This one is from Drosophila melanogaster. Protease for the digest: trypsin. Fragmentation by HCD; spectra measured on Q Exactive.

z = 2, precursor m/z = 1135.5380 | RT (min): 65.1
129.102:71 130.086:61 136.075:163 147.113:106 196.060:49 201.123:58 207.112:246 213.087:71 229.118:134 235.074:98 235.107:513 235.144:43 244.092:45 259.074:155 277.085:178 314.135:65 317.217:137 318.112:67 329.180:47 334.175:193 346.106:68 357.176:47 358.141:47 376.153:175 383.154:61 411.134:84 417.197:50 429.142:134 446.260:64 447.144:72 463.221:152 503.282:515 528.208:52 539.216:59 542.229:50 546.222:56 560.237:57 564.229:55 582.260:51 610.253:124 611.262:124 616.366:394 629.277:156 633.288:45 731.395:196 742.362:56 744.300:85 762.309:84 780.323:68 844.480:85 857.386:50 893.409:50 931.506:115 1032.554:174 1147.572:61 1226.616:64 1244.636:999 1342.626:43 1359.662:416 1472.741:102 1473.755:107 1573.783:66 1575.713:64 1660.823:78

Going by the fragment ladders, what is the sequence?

Since the precursor at m/z 1135.5380 has charge 2+, its neutral mass is 2269.061 Da.

y series, read from the C-terminus, starting from water plus a proton (19.018):
y1 147.113: +128.095 = K
y3 317.217: +170.104 = a gap consistent with A + V, or G + L/I
y4 446.260: +129.043 = E
y5 503.282: +57.022 = G
y6 616.366: +113.084 = L/I
y7 731.395: +115.029 = D
y8 844.480: +113.085 = L/I
y9 931.506: +87.026 = S
y10 1032.554: +101.048 = T
y11 1147.572: +115.018 = D
y12 1244.636: +97.064 = P
y13 1359.662: +115.026 = D
y14 1472.741: +113.079 = L/I
y15 1573.783: +101.042 = T
y16 1660.823: +87.040 = S
From the end of the y ladder to the whole peptide (MH+): 609.25 = residues left unassigned

The b series goes from the N-terminus, and its starting value is a proton (1.007):
b2 235.107: +234.100 = a gap consistent with A + Y, or F + S, or H + P
b3 334.175: +99.068 = V
b4 463.221: +129.046 = E
b5 610.253: +147.032 = M(+15.99)

Reading, N- to C-terminus: {234.100}VEM[Oxidation]STLDPDTSLDLGE{170.104}K (unresolved stretches are given as masses). Leu and Ile weigh the same, so both are written L.

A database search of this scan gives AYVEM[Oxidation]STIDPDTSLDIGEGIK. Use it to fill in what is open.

AY accounts for the 234.100 gap (calc. 234.100).
GI accounts for the 170.104 gap (calc. 170.106).
The peptide's calculated mass is 2269.067 Da.

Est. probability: 99%
Fragment assignments: y1-H2O at 129.102 | y1-NH3 at 130.086 | imm(Y) at 136.075 | y1 at 147.113 | int(SL) at 201.123 | a2 at 207.112 | int(DP) at 213.087 | int(VE) at 229.118 | int(M[Oxidation]S) at 235.074 | b2 at 235.107 | int(GEG) at 244.092 | int(EM[Oxidation]-H2O) at 259.074 | int(EM[Oxidation]) at 277.085 | int(PDT) at 314.135 | y3 at 317.217 | b3 at 334.175 | int(IGEG) at 357.176 | int(VEM[Oxidation]-H2O) at 358.141 | int(VEM[Oxidation]) at 376.153 | int(STID) at 417.197 | y4 at 446.260 | b4 at 463.221 | y5 at 503.282 | int(YVEM[Oxidation]) at 539.216 | a5 at 582.260 | b5 at 610.253 | y6 at 616.366 | int(PDTSLD) at 629.277 | b6-CH4SO at 633.288 | y7 at 731.395 | b7-H2O at 780.323 | y8 at 844.480 | b8-H2O at 893.409 | y9 at 931.506 | y10 at 1032.554 | y11 at 1147.572 | y12-H2O at 1226.616 | y12 at 1244.636 | y13-NH3 at 1342.626 | y13 at 1359.662 | y14 at 1472.741 | y14 13C at 1473.755 | y15 at 1573.783 | y16 at 1660.823